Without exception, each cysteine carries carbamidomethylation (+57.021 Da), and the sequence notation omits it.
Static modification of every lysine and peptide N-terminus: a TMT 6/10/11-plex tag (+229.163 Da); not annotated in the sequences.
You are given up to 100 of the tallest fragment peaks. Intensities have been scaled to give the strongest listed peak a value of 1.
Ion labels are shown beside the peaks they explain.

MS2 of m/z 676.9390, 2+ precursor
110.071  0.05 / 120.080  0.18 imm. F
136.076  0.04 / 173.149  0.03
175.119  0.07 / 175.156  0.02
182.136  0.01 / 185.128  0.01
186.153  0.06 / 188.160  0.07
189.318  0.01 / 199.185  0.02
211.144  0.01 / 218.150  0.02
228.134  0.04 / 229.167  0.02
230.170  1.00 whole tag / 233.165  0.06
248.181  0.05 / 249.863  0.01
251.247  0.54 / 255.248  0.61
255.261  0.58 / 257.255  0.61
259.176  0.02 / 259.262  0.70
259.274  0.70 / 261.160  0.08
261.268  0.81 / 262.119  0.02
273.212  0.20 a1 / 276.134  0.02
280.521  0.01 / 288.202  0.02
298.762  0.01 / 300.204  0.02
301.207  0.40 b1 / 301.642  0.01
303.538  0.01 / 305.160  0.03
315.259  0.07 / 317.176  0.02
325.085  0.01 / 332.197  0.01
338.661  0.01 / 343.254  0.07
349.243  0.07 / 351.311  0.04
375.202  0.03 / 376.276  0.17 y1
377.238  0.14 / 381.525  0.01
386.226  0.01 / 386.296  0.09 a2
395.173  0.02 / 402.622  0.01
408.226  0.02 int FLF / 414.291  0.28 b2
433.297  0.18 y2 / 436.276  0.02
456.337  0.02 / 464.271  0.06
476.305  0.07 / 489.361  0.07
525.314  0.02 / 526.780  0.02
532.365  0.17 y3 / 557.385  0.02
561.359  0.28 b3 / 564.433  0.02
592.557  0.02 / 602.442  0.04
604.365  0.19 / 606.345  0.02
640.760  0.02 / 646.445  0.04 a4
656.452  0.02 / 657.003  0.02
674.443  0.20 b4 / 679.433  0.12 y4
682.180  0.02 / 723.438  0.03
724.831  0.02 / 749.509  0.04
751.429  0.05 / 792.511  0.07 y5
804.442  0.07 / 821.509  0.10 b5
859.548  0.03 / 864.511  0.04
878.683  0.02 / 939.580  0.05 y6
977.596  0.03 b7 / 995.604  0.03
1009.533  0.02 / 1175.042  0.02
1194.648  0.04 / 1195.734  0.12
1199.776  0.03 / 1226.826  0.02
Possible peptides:
1. AIFLFVGK, 0.99
PTMs: only the fixed ones | Monoisotopic mass: 1351.8633 Da | Precursor mass error: +0.1 ppm | Matched intensity: 33% | Bond coverage: 7 of 7 | Precursor neutral mass: 1351.863 Da | Residues the ladder does not order: none

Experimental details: Source species: Mytilus galloprovincialis. Experimental condition: material: oocytes; multiplexed conditions: seawater control, DMSO 1.5 M, ethylene glycol 1.5 M, each cryoprotectant with flash freezing or monitored slow freezing; fraction: 8. Peptides were produced with trypsin as the protease. Instrument | LTQ Orbitrap Elite.